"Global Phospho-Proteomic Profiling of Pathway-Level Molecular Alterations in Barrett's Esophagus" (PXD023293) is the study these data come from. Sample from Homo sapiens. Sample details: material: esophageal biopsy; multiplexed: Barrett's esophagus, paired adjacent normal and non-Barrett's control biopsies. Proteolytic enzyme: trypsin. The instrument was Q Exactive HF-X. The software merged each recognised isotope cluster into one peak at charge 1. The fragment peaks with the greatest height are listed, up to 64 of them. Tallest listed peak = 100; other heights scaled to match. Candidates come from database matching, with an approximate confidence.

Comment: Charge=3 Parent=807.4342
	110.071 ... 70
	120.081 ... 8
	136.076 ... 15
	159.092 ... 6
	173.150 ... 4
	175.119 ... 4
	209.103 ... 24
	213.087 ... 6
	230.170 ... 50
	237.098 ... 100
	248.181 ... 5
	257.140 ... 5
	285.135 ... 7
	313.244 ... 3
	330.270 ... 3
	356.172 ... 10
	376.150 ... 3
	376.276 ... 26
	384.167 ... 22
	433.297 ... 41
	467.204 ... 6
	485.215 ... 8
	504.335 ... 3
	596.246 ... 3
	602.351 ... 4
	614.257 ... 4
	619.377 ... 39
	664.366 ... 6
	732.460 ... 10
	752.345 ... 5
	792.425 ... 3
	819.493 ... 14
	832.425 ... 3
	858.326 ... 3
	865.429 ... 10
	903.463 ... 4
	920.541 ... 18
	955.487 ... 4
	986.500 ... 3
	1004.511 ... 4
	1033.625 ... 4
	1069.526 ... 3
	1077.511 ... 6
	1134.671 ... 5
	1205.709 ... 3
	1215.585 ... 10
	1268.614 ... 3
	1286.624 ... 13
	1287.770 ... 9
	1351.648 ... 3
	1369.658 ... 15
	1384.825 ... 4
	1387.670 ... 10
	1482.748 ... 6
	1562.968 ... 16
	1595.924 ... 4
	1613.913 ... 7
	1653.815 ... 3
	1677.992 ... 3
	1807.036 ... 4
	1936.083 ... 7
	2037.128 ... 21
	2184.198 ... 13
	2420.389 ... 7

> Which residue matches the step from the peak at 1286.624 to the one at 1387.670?
Spacing 101.046 -> threonine (T), residue mass 101.048.

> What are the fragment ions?
376.276 y1 | 433.297 y2 | 619.377 y3 | 732.460 y4 | 819.493 y5 | 920.541 y6 | 1033.625 y7 | 1134.671 y8 | 1205.709 y9 | 1562.968 y10 | 1677.992 y11 | 1807.036 y12 | 1936.083 y13 | 2037.128 y14 | 2184.198 y15 | 237.098 b2 | 384.167 b3 | 485.215 b4 | 614.257 b5 | 858.326 b7 | 1215.585 b8 | 1286.624 b9 | 1387.670 b10 | 602.351 y3-NH3 | 467.204 b4-H2O | 596.246 b5-H2O | 1268.614 b9-H2O | 1369.658 b10-H2O | 1482.748 b11-H2O | 209.103 a2 | 356.172 a3 | 257.140 int. HF-CO | 285.135 int. HF | 110.071 immonium H | 120.081 immonium F | 159.092 immonium W | 230.170 intact tag

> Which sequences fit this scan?
  (ac)-GHFTEEDK(tmt)ATITSLWGK(tmt), probability 0.99

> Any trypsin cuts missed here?
No cut occurred after K8, so the count is 1.

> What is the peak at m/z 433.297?
Peak m/z 433.297 -> y2: the last 2 residues (GK), charge 1+.

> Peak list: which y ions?
y1, y2, y3, y4, y5, y6, y7, y8, y9, y10, y11, y12, y13, y14 and y15.